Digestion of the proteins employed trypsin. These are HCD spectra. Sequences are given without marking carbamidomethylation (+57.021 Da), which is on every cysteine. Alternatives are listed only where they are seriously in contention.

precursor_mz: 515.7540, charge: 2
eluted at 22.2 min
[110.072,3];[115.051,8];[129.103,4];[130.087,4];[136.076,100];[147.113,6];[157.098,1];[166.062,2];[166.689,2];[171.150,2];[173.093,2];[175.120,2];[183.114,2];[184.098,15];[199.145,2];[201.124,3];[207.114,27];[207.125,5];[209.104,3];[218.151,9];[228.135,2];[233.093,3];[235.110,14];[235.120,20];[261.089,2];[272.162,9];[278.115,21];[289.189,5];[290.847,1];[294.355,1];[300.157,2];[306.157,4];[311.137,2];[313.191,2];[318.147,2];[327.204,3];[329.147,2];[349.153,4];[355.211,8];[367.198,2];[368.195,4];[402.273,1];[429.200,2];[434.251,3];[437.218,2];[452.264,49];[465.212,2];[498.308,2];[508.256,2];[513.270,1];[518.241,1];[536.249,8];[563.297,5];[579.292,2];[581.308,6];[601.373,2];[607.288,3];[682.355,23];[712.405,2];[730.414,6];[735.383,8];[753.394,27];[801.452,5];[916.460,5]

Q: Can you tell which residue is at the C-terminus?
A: Lysine, symbol K.

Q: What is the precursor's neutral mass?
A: The m/z less the proton mass (1.00728), all multiplied by 2, is 1029.493 Da.

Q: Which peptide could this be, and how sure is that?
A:
#1 (+43.01)-AYATEPHAK (0.99)

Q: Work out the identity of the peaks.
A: {"imm. H": 110.072, "b1": 115.051, "y1-H2O": 129.103, "y1-NH3": 130.087, "imm. Y": 136.076, "y1": 147.113, "int(AT)": 173.093, "y2-NH3": 201.124, "int(YA-CO)": 207.114, "int(PH-CO)": 207.125, "int(HA)": 209.104, "y2": 218.151, "int(YA)": 235.110, "int(PH)": 235.120, "b2": 278.115, "int(PHA)": 306.157, "b3": 349.153, "y3": 355.211, "y7-H2O++": 368.195, "y4-H2O": 434.251, "y4": 452.264, "int(TEPH)": 465.212, "y5-H2O": 563.297, "y5": 581.308, "y6": 682.355, "y7-H2O": 735.383, "y7": 753.394, "y8": 916.460}

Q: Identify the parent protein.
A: Troponin I, cardiac muscle (TNNI3, P19429), residues 28 to 36.

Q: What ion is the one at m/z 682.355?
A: Peak m/z 682.355 -> y6: the last 6 residues (TEPHAK), charge 1+.

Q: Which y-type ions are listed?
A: y1, y2, y3, y4, y5, y6, y7 and y8.

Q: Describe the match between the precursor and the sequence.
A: From the calculated m/z, 515.7513, an error of +5.3 ppm follows.